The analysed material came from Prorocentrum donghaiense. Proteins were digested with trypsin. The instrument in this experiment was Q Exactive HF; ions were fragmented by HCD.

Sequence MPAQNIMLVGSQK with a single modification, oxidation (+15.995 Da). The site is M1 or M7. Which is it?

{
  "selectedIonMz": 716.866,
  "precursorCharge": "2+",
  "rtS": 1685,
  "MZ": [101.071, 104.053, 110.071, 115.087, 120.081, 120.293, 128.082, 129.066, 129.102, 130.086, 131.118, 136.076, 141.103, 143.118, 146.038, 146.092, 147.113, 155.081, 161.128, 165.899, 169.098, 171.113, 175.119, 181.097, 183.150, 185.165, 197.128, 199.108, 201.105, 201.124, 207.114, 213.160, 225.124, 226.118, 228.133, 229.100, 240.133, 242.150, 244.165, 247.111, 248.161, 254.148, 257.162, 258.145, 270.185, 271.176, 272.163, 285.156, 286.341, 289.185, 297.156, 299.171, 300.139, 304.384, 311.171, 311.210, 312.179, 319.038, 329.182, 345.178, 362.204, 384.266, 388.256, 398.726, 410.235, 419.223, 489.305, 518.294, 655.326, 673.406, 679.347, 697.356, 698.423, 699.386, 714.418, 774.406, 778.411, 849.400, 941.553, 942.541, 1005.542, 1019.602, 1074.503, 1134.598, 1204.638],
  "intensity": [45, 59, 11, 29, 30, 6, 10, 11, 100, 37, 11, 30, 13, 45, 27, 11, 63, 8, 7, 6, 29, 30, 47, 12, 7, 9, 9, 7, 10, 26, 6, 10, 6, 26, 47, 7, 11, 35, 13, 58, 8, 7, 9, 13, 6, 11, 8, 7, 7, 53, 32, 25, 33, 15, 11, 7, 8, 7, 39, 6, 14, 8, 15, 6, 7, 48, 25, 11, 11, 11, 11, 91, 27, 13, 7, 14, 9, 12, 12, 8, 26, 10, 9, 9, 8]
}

Localized to M7: MPAQNIM[Oxidation]LVGSQK. Judged by b3 at 300.139, b6 at 655.326 and y9 at 1005.542, the fit is to M7 and not to M1.

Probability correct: 0.99
Assignments:
y1-H2O	129.10
y1	147.11
imm(M)	104.05
y4	419.22
imm(Q)	101.07
y1-NH3	130.09
b3	300.14
int. PAQ	297.16
y9	1005.54
y3	362.20
y2-NH3	258.15
b6	655.33
y5	518.29
a2	201.11
y7	778.41
y2-H2O	257.16
y11	1204.64
b2	229.10
y7-CH4SO	714.42
y3-NH3	345.18